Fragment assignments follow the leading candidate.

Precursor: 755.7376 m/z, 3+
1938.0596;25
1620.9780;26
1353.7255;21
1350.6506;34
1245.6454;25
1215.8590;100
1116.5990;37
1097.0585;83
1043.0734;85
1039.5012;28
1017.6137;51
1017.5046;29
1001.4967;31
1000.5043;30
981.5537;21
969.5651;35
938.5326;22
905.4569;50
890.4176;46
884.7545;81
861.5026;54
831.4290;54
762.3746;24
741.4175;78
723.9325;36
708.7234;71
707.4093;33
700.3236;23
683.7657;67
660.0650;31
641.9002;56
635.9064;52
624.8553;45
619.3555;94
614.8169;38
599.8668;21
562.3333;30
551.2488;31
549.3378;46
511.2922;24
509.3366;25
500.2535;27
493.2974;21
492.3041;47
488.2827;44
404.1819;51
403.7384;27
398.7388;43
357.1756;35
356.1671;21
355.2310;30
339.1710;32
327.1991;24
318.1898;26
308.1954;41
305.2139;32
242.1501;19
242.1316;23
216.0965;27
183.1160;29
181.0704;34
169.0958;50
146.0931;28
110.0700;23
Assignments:
* 305.2139 = cleaved tag
* 488.2827 = y4
* 500.2535 = y8-H2O²⁺
* 549.3378 = b2
* 707.4093 = b4
* 1017.5046 = y8
ID: (+304.21)-MLSAVSQQVQC(+57.02)IQEALR - high
PTMs: a TMTpro tag on the N-terminus and carbamidomethylation on C11 | Explained intensity: 8% | Bond coverage: 4 of 16 | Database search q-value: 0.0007 | Protein: Cytoplasmic dynein 1 heavy chain 1 (DYNC1H1, Q14204) | Protein positions: 1967-1983 | Organism: Homo sapiens | Measured neutral mass: 2264.191 Da

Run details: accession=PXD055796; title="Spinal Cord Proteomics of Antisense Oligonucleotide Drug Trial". Species sampled: Homo sapiens. Sample details: run type: fraction series; material: spinal cord tissue; extract: high-pH reversed-phase peptide fraction; fraction: 23. Peptides were generated by digestion with trypsin. Acquisition details: instrument Orbitrap Astral, fragmentation HCD.